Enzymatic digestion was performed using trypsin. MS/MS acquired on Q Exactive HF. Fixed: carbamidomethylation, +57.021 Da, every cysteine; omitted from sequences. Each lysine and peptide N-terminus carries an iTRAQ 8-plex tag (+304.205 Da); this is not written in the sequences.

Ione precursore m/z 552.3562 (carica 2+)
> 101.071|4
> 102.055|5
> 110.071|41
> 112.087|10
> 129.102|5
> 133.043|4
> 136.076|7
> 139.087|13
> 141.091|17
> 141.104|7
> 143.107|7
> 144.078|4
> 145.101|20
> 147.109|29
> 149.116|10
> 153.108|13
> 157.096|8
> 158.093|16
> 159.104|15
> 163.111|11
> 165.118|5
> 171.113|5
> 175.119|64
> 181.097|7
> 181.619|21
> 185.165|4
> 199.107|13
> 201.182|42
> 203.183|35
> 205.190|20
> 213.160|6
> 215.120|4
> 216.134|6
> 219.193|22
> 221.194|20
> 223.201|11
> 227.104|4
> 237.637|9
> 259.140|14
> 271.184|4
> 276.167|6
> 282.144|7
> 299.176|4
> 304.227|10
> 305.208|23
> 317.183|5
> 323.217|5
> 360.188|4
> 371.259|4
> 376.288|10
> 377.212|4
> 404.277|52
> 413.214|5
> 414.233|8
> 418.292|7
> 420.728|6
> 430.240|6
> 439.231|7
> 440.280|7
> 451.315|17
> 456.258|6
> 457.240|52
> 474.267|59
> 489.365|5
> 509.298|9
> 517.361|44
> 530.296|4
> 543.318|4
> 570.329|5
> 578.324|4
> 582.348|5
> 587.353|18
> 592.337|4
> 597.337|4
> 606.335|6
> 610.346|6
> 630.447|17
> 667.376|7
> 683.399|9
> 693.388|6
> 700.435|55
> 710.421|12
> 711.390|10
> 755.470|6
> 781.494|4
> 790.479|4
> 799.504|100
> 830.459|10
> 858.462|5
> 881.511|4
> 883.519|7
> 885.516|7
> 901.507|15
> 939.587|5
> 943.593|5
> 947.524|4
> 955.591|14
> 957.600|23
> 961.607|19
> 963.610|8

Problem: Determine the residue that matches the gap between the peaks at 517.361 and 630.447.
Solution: It works out to 113.086, which fits leucine or isoleucine (L/I) (residue mass 113.084).

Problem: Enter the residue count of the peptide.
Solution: Residue count: 7.

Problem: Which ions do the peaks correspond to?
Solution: 112.09 Imm-R-NH3, 158.09 y1-NH3, 175.12 y1, 237.64 y4^2, 259.14 y2-NH3, 276.17 y2, 360.19 y3-NH3, 376.29 a1, 377.21 y3, 404.28 b1, 456.26 y4-H2O, 457.24 y4-NH3, 474.27 y4, 489.37 a2, 517.36 b2, 570.33 y5-NH3, 587.35 y5, 630.45 b3, 683.40 y6-NH3, 700.44 y6

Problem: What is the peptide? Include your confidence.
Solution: VLIPTTR (confidence 95%)

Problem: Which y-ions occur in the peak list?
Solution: y1, y2, y3, y4, y5 and y6.

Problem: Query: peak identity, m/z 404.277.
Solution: Ion b1 is the peak at m/z 404.277: the first residue (V), charge 1+.

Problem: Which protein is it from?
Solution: FYVE and coiled-coil domain-containing protein 1 (FYCO1, A0A452DX71), residues 1378 to 1384; it is shared, with other genes numbering 2.